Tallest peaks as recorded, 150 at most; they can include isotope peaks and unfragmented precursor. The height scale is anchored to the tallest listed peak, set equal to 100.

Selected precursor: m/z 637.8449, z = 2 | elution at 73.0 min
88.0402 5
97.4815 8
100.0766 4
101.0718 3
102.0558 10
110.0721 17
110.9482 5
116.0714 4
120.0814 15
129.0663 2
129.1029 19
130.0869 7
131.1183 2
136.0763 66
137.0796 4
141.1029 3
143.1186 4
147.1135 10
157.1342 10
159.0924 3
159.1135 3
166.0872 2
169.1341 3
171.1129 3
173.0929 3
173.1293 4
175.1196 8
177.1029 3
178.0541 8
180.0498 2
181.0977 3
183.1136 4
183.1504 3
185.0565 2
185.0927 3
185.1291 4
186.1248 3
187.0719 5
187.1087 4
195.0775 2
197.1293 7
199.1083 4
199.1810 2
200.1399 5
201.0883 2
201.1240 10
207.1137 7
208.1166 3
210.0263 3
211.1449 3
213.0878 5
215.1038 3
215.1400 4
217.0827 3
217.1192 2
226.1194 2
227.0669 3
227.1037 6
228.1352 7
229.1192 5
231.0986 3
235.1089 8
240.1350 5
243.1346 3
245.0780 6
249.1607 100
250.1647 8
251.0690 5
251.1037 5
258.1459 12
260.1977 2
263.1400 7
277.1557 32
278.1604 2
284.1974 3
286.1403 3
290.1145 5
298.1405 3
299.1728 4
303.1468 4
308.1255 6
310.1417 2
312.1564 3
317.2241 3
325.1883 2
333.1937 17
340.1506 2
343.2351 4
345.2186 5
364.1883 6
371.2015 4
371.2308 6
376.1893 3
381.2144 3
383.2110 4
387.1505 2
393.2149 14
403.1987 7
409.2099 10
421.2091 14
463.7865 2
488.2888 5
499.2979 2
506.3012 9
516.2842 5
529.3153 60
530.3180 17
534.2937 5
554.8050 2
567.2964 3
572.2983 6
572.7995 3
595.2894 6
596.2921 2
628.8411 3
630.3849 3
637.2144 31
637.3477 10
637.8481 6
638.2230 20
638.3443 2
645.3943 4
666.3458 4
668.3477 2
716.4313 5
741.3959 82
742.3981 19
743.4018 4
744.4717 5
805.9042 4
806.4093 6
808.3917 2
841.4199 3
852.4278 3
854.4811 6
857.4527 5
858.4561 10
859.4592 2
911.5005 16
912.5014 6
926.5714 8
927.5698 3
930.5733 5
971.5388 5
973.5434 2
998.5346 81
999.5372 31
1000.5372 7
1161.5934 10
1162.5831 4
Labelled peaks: y1 +K at 147.11, y2 +W at 333.19, y4 +PV at 529.32, y6 +PD at 741.40, y6^2+ at 371.20, y7 +L at 854.48, y8 +G at 911.50, y9 +S at 998.53, y10 +Y at 1161.59, b2 +IY at 277.16, b3 +S at 364.19, b4 +G at 421.21, b5 +L at 534.29, y1-H2O at 129.10, y1-NH3 at 130.09, y10-H2O^2+ at 572.30, b4-H2O at 403.20, b5-H2O at 516.28, a2 at 249.16, a4 at 393.21, a5 at 506.30, precursor-H2O^2+ at 628.84, precursor^2+ at 637.85, internal GL-CO at 143.12, internal PV-CO at 169.13, internal GL at 171.11, internal LP-CO at 183.15, internal PD-CO at 185.09, internal PV at 197.13, internal LP at 211.14, internal PD at 213.09, internal SGL-H2O at 240.14, internal YS at 251.10, internal SGL at 258.15, internal YSG-H2O at 290.11, internal YSG at 308.13, internal PDP at 310.14, internal DPV at 312.16, internal PVW at 383.21, internal PDPV at 409.21, internal PDPVW at 595.29, immonium D at 88.04, immonium Y at 136.08, immonium W at 159.09, immonium Y isotope at 137.08, a2 isotope at 250.16, b2 isotope at 278.16, y4 isotope at 530.32, y10-H2O^2+ isotope at 572.80, internal PDPVW isotope at 596.29, precursor^2+ isotope at 638.34, y6 isotope at 742.40, y6 2nd isotope at 743.40, y8 isotope at 912.50, y9 isotope at 999.54, y9 2nd isotope at 1000.54
Ranking:
- IYSGLPDPVWK (0.99)
Elemental formula: C62H91N13O16; Theoretical neutral mass: 1273.6707 Da; Precursor error: +3.6 ppm; Explained intensity: 63%; Backbone bonds with an ion: 8 of 10; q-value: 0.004; Order not shown by the fragments: P6-D7, P8-V9

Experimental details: The digesting enzyme was trypsin. Spectra from Q Exactive, fragmentation method HCD.